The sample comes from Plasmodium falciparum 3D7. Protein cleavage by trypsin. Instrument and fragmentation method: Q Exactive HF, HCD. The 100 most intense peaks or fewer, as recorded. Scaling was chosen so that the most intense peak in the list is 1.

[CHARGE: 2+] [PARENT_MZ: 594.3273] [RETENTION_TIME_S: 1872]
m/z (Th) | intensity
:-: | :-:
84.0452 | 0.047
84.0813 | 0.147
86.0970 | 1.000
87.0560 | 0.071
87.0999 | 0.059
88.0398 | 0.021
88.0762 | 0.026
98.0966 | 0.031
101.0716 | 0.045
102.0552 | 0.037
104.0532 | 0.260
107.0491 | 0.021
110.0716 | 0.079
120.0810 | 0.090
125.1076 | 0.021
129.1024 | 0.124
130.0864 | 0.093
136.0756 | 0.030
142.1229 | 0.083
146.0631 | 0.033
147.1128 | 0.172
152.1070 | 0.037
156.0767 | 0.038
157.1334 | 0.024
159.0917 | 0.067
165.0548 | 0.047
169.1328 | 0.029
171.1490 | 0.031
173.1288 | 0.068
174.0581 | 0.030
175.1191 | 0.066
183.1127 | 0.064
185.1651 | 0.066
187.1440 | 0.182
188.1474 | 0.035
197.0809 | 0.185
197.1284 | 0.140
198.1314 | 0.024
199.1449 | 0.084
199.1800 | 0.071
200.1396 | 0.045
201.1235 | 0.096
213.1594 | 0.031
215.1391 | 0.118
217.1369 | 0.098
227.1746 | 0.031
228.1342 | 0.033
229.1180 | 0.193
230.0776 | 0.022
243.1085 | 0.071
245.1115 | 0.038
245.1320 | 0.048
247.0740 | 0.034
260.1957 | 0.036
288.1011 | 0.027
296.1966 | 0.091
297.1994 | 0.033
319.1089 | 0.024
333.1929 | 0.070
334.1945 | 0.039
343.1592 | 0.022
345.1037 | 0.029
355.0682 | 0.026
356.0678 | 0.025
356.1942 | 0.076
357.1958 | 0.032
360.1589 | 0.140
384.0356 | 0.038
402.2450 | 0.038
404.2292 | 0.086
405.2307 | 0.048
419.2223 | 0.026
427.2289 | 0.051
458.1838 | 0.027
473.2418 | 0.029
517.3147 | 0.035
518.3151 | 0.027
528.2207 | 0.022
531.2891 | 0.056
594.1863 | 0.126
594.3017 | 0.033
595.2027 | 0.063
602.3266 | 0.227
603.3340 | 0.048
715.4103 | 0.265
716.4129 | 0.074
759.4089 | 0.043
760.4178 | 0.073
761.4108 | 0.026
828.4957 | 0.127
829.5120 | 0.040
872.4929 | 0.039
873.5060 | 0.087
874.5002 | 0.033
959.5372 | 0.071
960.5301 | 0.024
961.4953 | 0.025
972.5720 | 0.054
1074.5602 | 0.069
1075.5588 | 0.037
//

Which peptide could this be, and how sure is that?
#1 IDMLLAENLR: confident, 99%

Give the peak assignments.
imm. E-H2O	84.0452
imm. L/I	86.0970
imm. N	87.0560
imm. L/I isotope	87.0999
imm. D	88.0398
imm. E	102.0552
imm. M	104.0532
y1	175.1191
a2	201.1235
b2	229.1180
b3	360.1589
y3	402.2450
b4	473.2418
y4	531.2891
y5	602.3266
y5 isotope	603.3340
y6	715.4103
y6 isotope	716.4129
y7	828.4957
y8	959.5372
y9	1074.5602
y9 isotope	1075.5588

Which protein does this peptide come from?
Endoplasmic reticulum chaperone GRP170 (PF3D7_1344200, C0H5H0), residues 298 to 307.